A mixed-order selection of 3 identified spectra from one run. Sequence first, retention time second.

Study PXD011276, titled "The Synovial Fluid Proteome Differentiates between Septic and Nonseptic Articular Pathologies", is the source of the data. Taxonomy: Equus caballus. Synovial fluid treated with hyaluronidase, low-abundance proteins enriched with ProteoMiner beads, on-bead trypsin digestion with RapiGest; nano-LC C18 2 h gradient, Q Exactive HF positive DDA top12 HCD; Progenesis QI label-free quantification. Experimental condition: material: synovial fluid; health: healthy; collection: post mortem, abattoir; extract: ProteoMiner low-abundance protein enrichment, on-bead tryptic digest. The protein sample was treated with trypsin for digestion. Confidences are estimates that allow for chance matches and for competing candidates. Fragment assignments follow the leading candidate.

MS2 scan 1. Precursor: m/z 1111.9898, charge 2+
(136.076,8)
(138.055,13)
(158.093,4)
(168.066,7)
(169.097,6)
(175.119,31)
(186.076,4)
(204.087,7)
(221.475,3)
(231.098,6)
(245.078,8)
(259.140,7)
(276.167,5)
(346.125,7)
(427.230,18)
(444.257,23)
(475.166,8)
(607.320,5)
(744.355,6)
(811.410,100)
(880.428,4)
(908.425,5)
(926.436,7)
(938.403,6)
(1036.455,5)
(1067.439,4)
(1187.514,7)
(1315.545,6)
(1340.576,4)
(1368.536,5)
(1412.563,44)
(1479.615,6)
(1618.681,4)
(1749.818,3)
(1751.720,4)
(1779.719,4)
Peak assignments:
y1 +R 175.119
y2 +T 276.167
y4 +PA 444.257
y5 +Y 607.320
y7 +GF 811.410
y8 +N[+0.9840] 926.436
y10 +C[+57.0215]T 1187.514
y12 +YE 1479.615
b2 +TE 231.098
b3 +D 346.125
b4 +E 475.166
b6 +IR 744.355
b8 +YE 1036.455
b11 +C[+57.0215]TN[+0.9840] 1412.563
b14 +GFY 1779.719
y1-NH3 158.093
y2-NH3 259.140
y4-NH3 427.230
y8-H2O 908.425
a14 1751.720
internal PA 169.097
internal ED 245.078
immonium Y 136.076
Best match: TEDEIRYEC[+57.0215]TN[+0.9840]GFYPATR
Confidence: very high, 99%
Retention time: 38.6 min

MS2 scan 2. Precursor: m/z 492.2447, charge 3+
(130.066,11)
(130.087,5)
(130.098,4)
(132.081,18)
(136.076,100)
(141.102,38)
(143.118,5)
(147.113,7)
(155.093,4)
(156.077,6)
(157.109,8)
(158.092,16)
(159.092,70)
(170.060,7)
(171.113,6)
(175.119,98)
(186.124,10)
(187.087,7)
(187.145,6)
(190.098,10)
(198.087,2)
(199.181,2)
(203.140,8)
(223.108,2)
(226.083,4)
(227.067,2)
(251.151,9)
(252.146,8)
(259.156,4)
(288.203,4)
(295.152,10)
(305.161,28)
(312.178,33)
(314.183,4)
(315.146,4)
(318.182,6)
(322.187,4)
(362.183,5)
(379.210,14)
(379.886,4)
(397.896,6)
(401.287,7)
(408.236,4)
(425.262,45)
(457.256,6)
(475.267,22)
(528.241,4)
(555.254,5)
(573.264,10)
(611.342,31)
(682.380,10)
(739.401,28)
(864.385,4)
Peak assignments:
y1 +R 175.119
y2 +H 312.178
y3 +L 425.262
y4 +W 611.342
y5 +A 682.380
y6 +G 739.401
b1 +[+57.0215]-K 186.124
b2 +Q 314.183
b5 +DGS 573.264
b8 +YGA 864.385
y1-H2O 157.109
y1-NH3 158.092
y2-NH3 295.152
y3-NH3 408.236
b5-H2O 555.254
internal LH 251.151
internal GAW 315.146
immonium Y 136.076
immonium W 159.092
Best match: [+57.0215]-KQDGSYGAWLHR
Confidence: high, 85%
Close rivals: K[+57.0215]QDGSYGAWLHR [very low, 5%]
The site of the modification is ambiguous.
Retention time: 27.0 min

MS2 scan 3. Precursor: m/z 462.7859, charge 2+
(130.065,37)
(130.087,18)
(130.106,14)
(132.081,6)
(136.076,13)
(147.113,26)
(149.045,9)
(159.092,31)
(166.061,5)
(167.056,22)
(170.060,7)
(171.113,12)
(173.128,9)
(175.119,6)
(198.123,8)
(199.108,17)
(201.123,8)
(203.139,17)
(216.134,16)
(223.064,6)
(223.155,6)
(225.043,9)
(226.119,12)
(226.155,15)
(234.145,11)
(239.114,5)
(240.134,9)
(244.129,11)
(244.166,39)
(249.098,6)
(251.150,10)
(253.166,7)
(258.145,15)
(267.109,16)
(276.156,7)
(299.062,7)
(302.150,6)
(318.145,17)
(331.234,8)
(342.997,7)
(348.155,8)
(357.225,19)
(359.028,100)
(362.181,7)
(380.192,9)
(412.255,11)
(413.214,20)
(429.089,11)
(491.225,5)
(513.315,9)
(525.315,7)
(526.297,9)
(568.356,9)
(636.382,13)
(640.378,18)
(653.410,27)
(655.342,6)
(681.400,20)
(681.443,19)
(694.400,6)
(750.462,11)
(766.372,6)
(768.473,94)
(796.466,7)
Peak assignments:
y1 +K 147.113
y2 +P 244.166
y4 +PA 412.255
y5 +R 568.356
y6 +I 681.443
y7 +S 768.473
b2 +[+57.0215]-VS 244.129
b4 +IR 513.315
b6 +PA 681.400
y1-NH3 130.087
y2-H2O 226.155
y7-H2O 750.462
b2-H2O 226.119
a2 216.134
a6 653.410
internal SIR 357.225
Best match: [+57.0215]-VSIRPAPK
Confidence: high, 90%
Retention time: 17.0 min